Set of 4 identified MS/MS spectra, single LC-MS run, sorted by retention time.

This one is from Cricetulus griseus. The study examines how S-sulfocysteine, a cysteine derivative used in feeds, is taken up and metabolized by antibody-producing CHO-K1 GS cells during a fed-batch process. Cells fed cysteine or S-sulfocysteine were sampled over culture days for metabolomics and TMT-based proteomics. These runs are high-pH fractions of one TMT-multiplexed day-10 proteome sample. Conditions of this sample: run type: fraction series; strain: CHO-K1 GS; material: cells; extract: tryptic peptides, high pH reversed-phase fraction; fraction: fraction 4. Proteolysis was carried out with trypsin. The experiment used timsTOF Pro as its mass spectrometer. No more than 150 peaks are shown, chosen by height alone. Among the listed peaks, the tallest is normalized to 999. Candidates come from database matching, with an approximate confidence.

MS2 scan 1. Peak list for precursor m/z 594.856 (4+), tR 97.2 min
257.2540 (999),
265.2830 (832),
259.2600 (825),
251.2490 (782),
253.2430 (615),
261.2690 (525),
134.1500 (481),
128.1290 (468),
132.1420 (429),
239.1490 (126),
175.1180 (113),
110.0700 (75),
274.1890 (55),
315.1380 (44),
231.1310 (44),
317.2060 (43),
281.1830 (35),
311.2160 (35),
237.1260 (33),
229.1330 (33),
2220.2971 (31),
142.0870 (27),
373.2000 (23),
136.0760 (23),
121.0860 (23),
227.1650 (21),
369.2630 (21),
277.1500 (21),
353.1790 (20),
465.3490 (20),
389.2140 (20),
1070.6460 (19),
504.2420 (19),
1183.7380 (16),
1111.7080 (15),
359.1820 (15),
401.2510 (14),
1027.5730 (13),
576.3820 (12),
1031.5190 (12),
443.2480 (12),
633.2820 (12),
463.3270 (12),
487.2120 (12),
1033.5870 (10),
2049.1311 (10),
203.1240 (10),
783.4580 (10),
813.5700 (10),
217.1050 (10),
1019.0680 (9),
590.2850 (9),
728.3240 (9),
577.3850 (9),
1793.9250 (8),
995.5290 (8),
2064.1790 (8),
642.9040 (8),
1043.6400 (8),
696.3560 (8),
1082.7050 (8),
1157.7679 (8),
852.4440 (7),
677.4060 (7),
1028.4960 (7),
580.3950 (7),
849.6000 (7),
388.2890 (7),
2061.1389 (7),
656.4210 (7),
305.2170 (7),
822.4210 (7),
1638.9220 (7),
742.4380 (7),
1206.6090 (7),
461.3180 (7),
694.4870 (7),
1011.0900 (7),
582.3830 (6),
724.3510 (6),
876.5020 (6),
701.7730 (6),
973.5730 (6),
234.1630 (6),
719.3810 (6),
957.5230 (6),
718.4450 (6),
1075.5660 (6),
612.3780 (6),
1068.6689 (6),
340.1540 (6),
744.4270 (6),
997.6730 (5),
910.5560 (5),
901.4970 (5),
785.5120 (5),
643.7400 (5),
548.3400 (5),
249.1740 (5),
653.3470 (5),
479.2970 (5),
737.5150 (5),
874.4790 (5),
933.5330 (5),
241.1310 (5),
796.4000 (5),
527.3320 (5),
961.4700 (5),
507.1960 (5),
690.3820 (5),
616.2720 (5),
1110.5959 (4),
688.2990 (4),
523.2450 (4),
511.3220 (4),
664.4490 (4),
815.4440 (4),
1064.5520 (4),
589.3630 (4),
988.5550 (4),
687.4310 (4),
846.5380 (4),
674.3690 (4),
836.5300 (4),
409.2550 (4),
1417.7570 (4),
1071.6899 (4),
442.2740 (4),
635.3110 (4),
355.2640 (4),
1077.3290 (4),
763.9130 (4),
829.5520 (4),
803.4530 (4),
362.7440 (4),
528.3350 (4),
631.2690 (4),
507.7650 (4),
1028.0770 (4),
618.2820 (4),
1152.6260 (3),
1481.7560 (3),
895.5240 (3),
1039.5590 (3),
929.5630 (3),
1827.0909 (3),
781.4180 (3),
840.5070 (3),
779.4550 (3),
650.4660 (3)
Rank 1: [TMTpro]-K[TMTpro]LFNLSK[TMTpro]EDDVR (prob. 90%)
Interpreted peaks:
134.1500	reporter ion
128.1290	reporter ion
132.1420	reporter ion
175.1180	y1
274.1890	y2
369.2630	b1^2
389.2140	y3
504.2420	y4
1111.7080	b4
633.2820	y5
487.2120	y4-NH3
656.4210	b6^2
997.6730	b3
737.5150	b1
690.3820	y9^2
763.9130	y10^2
1152.6260	y7

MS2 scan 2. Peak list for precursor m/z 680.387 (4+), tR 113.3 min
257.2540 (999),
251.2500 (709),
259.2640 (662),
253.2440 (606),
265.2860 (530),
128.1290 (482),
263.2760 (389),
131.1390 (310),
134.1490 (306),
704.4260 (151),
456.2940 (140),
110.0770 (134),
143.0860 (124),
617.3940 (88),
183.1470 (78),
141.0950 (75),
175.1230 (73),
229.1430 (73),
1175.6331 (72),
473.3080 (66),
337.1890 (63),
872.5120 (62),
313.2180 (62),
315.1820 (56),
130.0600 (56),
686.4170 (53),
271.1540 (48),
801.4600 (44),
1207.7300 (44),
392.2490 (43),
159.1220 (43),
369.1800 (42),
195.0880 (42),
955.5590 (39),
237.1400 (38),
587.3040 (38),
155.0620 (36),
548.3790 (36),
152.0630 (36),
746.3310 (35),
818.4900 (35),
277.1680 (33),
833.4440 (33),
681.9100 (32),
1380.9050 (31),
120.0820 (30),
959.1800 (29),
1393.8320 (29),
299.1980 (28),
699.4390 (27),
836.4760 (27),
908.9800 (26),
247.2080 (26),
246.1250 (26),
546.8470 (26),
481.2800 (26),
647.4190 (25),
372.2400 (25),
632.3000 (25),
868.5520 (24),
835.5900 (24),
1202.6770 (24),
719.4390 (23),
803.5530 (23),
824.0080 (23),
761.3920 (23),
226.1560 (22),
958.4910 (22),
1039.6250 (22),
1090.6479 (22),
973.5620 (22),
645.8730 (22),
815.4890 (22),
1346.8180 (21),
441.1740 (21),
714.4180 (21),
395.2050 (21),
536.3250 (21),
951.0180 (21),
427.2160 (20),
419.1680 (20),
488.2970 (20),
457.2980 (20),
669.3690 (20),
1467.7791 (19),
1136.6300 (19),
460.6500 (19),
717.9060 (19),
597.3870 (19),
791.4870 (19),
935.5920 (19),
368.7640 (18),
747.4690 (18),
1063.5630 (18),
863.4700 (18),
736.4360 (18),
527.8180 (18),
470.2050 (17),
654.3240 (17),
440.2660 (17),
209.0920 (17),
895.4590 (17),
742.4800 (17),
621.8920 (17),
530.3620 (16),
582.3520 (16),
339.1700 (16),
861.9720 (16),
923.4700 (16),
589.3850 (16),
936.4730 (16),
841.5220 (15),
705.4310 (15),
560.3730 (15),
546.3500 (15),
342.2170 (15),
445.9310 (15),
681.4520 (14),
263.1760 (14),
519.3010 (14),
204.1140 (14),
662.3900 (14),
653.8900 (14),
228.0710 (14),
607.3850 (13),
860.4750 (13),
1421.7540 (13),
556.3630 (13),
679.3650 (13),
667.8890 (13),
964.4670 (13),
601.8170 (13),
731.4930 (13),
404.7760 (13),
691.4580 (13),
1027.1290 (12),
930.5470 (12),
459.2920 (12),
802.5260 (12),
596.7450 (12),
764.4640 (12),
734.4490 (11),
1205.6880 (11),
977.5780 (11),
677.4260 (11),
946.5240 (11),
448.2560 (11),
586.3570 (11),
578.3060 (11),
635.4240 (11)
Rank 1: [TMTpro]-LAGASPATVAAAAAGSGSK[TMTpro]DPLAR (prob. 90%)
Interpreted peaks:
128.1290	reporter ion
131.1390	reporter ion
134.1490	reporter ion
704.4260	b5
456.2940	y4
617.3940	b4
872.5120	b7
686.4170	b5-H2O
955.5590	b8-H2O
1090.6479	y7
973.5620	b8
951.0180	y18-NH3^2
457.2980	y4+i
705.4310	b5+i
546.3500	b3
342.2170	y3-NH3

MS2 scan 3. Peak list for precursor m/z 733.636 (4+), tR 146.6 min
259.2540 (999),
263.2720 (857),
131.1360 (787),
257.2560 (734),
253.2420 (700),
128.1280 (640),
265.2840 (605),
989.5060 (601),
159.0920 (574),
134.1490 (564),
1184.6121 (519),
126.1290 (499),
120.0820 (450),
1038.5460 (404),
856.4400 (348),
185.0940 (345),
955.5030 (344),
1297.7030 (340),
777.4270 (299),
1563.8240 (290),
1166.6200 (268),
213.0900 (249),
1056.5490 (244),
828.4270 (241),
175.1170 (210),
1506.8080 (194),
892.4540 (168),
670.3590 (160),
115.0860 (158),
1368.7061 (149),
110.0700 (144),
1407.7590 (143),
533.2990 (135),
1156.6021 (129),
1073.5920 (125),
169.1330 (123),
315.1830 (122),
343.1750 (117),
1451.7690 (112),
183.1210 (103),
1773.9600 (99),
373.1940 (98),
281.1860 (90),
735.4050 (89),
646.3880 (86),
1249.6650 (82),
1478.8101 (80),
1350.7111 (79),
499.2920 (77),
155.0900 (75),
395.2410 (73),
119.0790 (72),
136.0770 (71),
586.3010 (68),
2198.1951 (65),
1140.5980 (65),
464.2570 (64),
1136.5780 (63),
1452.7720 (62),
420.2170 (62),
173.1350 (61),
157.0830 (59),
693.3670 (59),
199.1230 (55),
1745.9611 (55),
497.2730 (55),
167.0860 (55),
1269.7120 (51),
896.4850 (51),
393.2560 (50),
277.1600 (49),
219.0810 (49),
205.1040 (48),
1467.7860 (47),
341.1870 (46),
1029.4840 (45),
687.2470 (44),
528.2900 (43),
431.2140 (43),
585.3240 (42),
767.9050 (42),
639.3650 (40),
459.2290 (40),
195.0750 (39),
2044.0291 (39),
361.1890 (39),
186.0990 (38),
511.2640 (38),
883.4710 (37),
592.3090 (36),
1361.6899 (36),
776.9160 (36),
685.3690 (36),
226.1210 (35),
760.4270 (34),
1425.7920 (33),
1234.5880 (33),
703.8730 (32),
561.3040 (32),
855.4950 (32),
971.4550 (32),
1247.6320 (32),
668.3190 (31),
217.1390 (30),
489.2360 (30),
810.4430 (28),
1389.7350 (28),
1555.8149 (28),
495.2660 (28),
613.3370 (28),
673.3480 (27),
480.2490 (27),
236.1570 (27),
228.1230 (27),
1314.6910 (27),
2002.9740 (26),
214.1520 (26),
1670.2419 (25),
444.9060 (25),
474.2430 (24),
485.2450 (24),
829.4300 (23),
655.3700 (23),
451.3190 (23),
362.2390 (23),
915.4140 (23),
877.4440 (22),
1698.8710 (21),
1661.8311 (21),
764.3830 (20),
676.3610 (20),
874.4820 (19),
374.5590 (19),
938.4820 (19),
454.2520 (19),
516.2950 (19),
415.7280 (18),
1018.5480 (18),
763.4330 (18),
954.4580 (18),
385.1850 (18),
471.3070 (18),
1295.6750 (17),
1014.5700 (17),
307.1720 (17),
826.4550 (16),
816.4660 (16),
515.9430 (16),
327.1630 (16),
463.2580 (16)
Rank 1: [TMTpro]-GHNGWVTQIATTPQFPDMILSASR (prob. 99%)
Interpreted peaks:
131.1360	reporter ion
128.1280	reporter ion
989.5060	y9
159.0920	immonium W
134.1490	reporter ion
1184.6121	b8
126.1290	reporter ion
120.0820	immonium F
1038.5460	y19^2
856.4400	b5
955.5030	b6
1297.7030	b9
777.4270	y7
1166.6200	b8-H2O
1056.5490	b7
175.1170	y1
892.4540	y8
670.3590	b4
110.0700	immonium H
533.2990	y5
315.1830	y3-H2O
343.1750	internal GWV
1451.7690	b11-H2O
735.4050	b11^2
646.3880	y6
1350.7111	b10-H2O
499.2920	b2
1136.5780	y10
1452.7720	b11-H2O+i
420.2170	y4
1361.6899	y12
776.9160	b12-H2O^2
495.2660	y9^2
613.3370	b3
362.2390	b1
676.3610	b10-NH3^2
938.4820	y17^2
471.3070	a2
307.1720	b3^2
327.1630	b4-NH3^2

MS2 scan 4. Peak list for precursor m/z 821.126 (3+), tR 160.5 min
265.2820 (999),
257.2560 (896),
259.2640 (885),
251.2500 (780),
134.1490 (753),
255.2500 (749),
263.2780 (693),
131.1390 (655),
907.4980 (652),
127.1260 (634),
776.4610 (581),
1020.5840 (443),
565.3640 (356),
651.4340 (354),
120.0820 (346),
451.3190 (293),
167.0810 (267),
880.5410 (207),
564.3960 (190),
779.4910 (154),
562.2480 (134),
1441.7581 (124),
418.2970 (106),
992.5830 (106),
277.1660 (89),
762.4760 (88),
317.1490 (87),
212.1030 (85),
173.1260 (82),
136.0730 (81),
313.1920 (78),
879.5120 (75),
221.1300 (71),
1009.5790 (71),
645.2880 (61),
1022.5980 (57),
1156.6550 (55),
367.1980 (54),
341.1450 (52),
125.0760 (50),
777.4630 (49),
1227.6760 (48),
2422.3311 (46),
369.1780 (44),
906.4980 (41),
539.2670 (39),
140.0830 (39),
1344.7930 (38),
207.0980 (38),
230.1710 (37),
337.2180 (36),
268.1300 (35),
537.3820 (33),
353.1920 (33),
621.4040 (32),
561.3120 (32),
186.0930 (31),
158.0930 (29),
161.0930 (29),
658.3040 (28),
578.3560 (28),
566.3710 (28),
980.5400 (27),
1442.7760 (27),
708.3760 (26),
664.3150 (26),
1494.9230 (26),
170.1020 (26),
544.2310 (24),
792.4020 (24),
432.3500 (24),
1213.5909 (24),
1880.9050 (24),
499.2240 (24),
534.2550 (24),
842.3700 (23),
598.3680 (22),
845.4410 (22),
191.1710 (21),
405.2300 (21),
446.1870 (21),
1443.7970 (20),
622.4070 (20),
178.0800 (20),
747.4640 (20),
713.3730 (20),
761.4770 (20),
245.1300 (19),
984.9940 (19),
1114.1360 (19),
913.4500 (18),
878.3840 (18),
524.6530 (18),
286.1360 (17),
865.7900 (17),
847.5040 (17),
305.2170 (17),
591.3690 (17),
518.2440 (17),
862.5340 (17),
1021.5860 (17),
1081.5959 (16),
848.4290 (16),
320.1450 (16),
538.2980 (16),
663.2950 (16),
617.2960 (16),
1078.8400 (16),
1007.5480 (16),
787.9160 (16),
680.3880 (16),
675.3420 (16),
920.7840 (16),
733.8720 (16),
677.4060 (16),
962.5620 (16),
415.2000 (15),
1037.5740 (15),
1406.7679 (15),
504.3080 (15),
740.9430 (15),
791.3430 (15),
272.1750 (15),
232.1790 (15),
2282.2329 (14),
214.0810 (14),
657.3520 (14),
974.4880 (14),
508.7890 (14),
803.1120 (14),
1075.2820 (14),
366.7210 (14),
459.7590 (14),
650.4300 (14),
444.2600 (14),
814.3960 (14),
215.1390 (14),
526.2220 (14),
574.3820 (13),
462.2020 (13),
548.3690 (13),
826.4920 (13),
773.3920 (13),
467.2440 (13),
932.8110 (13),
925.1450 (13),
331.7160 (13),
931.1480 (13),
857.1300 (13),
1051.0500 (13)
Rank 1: [TMTpro]-LFPNMLPSTFETQSIK[TMTpro] (prob. 99%)
Interpreted peaks:
134.1490	reporter ion
131.1390	reporter ion
907.4980	b5
127.1260	reporter ion
776.4610	b4
1020.5840	b6
565.3640	b2
651.4340	y3
120.0820	immonium F
451.3190	y1
880.5410	y5
564.3960	y2
779.4910	y4
562.2480	internal PSTFE
418.2970	b1
992.5830	a6
1009.5790	y6
1156.6550	y7
777.4630	b4+i
566.3710	b2+i
446.1870	internal ETQS
761.4770	y4-H2O
862.5340	y5-H2O
1021.5860	b6+i
663.2950	internal PSTFET